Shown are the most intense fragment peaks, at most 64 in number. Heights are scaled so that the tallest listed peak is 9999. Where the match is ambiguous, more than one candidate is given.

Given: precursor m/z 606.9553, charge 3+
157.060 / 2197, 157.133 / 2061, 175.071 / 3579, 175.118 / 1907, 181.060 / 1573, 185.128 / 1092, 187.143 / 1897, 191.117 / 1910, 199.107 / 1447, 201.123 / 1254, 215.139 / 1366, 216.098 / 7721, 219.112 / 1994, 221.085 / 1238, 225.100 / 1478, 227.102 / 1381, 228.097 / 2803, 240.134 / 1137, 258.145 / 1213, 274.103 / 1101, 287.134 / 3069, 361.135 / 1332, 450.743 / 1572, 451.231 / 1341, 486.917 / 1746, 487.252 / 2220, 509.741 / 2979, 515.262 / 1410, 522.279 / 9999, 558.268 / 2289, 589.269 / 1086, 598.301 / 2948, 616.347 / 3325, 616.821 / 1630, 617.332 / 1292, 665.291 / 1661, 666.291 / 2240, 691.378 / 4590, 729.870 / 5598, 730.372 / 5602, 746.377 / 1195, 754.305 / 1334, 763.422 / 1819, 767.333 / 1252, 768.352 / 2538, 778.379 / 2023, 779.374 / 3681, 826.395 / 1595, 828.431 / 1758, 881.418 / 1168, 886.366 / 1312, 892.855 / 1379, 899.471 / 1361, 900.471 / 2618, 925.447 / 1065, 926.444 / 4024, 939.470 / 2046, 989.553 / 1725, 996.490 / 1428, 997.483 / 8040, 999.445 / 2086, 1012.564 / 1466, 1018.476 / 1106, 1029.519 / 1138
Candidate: SSADPEGYLAHPVNAYK (prob. 90%)
Modified residues: none; Chemical formula: C81H119N21O27; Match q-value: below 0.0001; Precursor neutral mass: 1817.844 Da; Order not shown by the fragments: A3-D4, P5-E6, G7-Y8, P12-K17
Annotated peaks:
157.060 / 2197 = b2-H2O, 157.133 / 2061 = unknown, 175.071 / 3579 = b2, 175.118 / 1907 = unknown, 181.060 / 1573 = unknown, 185.128 / 1092 = unknown, 187.143 / 1897 = unknown, 191.117 / 1910 = unknown, 199.107 / 1447 = unknown, 201.123 / 1254 = unknown, 215.139 / 1366 = unknown, 216.098 / 7721 = unknown, 219.112 / 1994 = unknown, 221.085 / 1238 = unknown, 225.100 / 1478 = unknown, 227.102 / 1381 = unknown, 228.097 / 2803 = b3-H2O, 240.134 / 1137 = unknown, 258.145 / 1213 = unknown, 274.103 / 1101 = unknown, 287.134 / 3069 = unknown, 361.135 / 1332 = b4, 450.743 / 1572 = unknown, 451.231 / 1341 = unknown, 486.917 / 1746 = unknown, 487.252 / 2220 = unknown, 509.741 / 2979 = unknown, 515.262 / 1410 = unknown, 522.279 / 9999 = unknown, 558.268 / 2289 = unknown, 589.269 / 1086 = unknown, 598.301 / 2948 = unknown, 616.347 / 3325 = unknown, 616.821 / 1630 = y11^2+, 617.332 / 1292 = unknown, 665.291 / 1661 = unknown, 666.291 / 2240 = unknown, 691.378 / 4590 = y6, 729.870 / 5598 = y13^2+, 730.372 / 5602 = y13^2+ 13C, 746.377 / 1195 = unknown, 754.305 / 1334 = unknown, 763.422 / 1819 = unknown, 767.333 / 1252 = unknown, 768.352 / 2538 = unknown, 778.379 / 2023 = y14-H2O^2+, 779.374 / 3681 = unknown, 826.395 / 1595 = unknown, 828.431 / 1758 = y7, 881.418 / 1168 = unknown, 886.366 / 1312 = unknown, 892.855 / 1379 = unknown, 899.471 / 1361 = y8, 900.471 / 2618 = unknown, 925.447 / 1065 = unknown, 926.444 / 4024 = unknown, 939.470 / 2046 = unknown, 989.553 / 1725 = unknown, 996.490 / 1428 = unknown, 997.483 / 8040 = unknown, 999.445 / 2086 = unknown, 1012.564 / 1466 = y9, 1018.476 / 1106 = unknown, 1029.519 / 1138 = unknown

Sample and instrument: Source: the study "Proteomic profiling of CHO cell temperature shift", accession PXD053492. The sample is from Cricetulus griseus. Proteins were digested with trypsin. Fragmentation: HCD; instrument: Orbitrap Eclipse.